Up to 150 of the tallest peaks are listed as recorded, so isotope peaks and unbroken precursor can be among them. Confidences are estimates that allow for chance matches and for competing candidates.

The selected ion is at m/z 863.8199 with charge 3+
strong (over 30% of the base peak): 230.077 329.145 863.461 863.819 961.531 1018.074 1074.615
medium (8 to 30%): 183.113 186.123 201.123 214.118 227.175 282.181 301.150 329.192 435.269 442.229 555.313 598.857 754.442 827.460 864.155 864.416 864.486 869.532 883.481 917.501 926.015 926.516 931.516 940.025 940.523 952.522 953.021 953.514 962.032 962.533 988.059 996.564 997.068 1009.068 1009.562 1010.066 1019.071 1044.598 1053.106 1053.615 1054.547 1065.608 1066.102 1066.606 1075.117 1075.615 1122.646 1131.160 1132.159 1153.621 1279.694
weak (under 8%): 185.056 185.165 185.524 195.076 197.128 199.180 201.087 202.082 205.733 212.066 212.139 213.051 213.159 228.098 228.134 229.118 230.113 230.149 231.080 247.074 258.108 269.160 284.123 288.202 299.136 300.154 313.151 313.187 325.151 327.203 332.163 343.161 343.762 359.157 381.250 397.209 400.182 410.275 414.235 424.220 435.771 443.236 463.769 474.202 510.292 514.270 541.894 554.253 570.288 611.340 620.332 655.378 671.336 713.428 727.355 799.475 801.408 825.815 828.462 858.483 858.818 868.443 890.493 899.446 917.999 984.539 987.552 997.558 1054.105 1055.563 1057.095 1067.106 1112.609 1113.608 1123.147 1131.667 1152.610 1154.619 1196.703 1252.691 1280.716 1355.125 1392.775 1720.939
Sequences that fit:
1) DNVILIAATNRPDVLDSALLRPGR (confidence 90%)
PTMs: none | Calculated mass: 2588.4398 Da | Precursor mass error: -0.8 ppm | Share of listed intensity explained: 61% | Bond coverage: 10 of 23 | Protein: ATP-dependent zinc metalloprotease FtsH (ftsH-2, Q8KFM5) | Taxon: Chlorobaculum tepidum | Order not shown by the fragments: D1-N2, T9-D13, V14-D16, S17-R21, P22-R24
Fragment annotation: y3 at 329.192, y8 at 869.532, y8++ at 435.269, y11 at 1196.703, y11++ at 598.857, y16++ at 890.493, y17++ at 926.015, y18++ at 961.531, y19++ at 1018.074, y20++ at 1074.615, y21++ at 1131.160, y21+++ at 754.442, b2 at 230.077, b3 at 329.145, b4 at 442.229, b5 at 555.313, y17-NH3++ at 917.501, y18-H2O++ at 952.522, y19-H2O++ at 1009.068, y19-NH3++ at 1009.562, y20-H2O++ at 1065.608, y20-NH3++ at 1066.102, y21-NH3++ at 1122.646, b2-H2O at 212.066, b2-NH3 at 213.051, b4-H2O at 424.220, a2 at 202.082, a3 at 301.150, a4 at 414.235, prec+++ at 863.819, int VI-CO at 185.165, int NV-CO at 186.123, int IL-CO at 199.180, int LD-CO at 201.123, int VI at 213.159, int NV at 214.118, int IL at 227.175, int LD at 229.118, int NVI at 327.203, int ATNR at 443.236, b2 iso1 at 231.080, y8++ iso1 at 435.771, prec+++ iso1 at 864.155, prec+++ iso2 at 864.486, y17-NH3++ iso1 at 917.999, y17++ iso1 at 926.516, y18-H2O++ iso1 at 953.021, y18++ iso1 at 962.032, y18++ iso2 at 962.533, y19-NH3++ iso1 at 1010.066, y20-NH3++ iso1 at 1066.606, y20-NH3++ iso2 at 1067.106, y20++ iso1 at 1075.117, y20++ iso2 at 1075.615, y21-NH3++ iso1 at 1123.147, y21++ iso1 at 1131.667, y21++ iso2 at 1132.159

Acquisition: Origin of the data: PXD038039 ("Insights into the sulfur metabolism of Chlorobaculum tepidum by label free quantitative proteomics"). Taxonomy: Chlorobaculum tepidum TLS. Conditions of this sample: material: whole cell lysate; time: 20 hours post incubation. enzyme=trypsin. Dissociation method: HCD.